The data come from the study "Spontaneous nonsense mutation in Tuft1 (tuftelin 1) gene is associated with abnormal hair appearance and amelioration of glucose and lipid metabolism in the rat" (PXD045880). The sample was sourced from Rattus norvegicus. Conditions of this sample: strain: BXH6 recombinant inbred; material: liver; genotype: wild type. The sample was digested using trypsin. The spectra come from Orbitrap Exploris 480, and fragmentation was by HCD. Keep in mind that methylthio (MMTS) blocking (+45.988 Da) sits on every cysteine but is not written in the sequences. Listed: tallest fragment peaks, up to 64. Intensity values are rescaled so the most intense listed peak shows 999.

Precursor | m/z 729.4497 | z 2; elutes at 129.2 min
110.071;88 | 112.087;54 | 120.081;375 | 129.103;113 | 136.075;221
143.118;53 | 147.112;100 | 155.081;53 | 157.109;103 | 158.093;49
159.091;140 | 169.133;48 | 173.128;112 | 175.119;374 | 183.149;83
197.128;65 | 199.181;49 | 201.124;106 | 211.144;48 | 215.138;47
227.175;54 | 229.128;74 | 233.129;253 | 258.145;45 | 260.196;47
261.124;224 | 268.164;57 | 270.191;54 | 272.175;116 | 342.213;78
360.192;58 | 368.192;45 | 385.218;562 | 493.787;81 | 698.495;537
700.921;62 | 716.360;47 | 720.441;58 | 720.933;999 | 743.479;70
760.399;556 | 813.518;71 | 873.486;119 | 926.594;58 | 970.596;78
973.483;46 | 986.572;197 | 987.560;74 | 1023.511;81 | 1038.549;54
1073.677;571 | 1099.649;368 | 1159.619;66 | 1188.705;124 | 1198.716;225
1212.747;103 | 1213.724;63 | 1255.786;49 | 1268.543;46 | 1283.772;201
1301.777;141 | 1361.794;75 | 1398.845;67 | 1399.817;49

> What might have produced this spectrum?
#1 RLDFLDILLLAR (prob. 99%)

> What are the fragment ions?
720.933,prec-NH3++
1073.677,y9+
385.218,b3+
760.399,b6+
698.495,y6+
120.081,immonium F
175.119,y1+
1099.649,b9+
1283.772,b11+
986.572,b8+
1301.777,y11+
1188.705,y10+
873.486,b7+
157.109,y1-H2O+
1212.747,b10+
493.787,b8++
342.213,y3-NH3+
229.128,y2-NH3+
813.518,y7+
926.594,y8+
720.441,prec-H2O++
112.087,immonium R-NH3
227.175,int(IL)
270.191,b2+
158.093,y1-NH3+
199.181,int(IL-CO)
368.192,b3-NH3+

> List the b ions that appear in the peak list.
b2, b3, b6, b7, b8, b9, b10 and b11.